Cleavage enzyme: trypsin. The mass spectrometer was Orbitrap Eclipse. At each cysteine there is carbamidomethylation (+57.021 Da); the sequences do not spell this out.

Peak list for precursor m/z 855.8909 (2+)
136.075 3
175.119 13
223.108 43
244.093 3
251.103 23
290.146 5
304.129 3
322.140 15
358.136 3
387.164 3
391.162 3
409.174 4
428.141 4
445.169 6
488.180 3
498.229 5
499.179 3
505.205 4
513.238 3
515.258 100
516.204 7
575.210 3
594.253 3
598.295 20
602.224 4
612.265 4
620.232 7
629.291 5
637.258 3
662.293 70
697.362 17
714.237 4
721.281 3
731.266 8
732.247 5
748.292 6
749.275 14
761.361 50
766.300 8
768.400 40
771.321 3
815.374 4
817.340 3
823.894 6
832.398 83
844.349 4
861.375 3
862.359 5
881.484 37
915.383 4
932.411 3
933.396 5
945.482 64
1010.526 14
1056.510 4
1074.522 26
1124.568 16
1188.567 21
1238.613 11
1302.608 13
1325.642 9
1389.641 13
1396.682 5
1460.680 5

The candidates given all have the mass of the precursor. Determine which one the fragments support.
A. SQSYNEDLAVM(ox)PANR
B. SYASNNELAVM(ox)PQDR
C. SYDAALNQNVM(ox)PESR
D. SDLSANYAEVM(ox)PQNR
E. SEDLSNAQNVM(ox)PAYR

Best fit: B

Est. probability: 0.99
Marked peaks: 136.075 [immonium Y]; 175.119 [y1]; 223.108 [a2]; 244.093 [int(NE)]; 251.103 [b2]; 290.146 [y2]; 304.129 [b3-H2O]; 322.140 [b3]; 358.136 [int(NNE)]; 387.164 [int(ASNN)]; 391.162 [b4-H2O]; 409.174 [b4]; 445.169 [int(SNNE)]; 488.180 [int(M(ox)PQD)]; 498.229 [y4-NH3]; 505.205 [b5-H2O]; 515.258 [y4]; 598.295 [y5-CH4SO]; 620.232 [b6-NH3]; 637.258 [b6]; 662.293 [y5]; 697.362 [y6-CH4SO]; 748.292 [b7-H2O]; 749.275 [b7-NH3]; 761.361 [y6]; 766.300 [b7]; 768.400 [y7-CH4SO]; 815.374 [y7-NH3]; 823.894 [prec-CH4SO++]; 832.398 [y7]; 861.375 [b8-H2O]; 862.359 [b8-NH3]; 881.484 [y8-CH4SO]; 932.411 [b9-H2O]; 933.396 [b9-NH3]; 945.482 [y8]; 1010.526 [y9-CH4SO]; 1056.510 [y9-H2O]; 1074.522 [y9]; 1124.568 [y10-CH4SO]; 1188.567 [y10]; 1238.613 [y11-CH4SO]; 1302.608 [y11]; 1325.642 [y12-CH4SO]; 1389.641 [y12]; 1396.682 [y13-CH4SO]; 1460.680 [y13]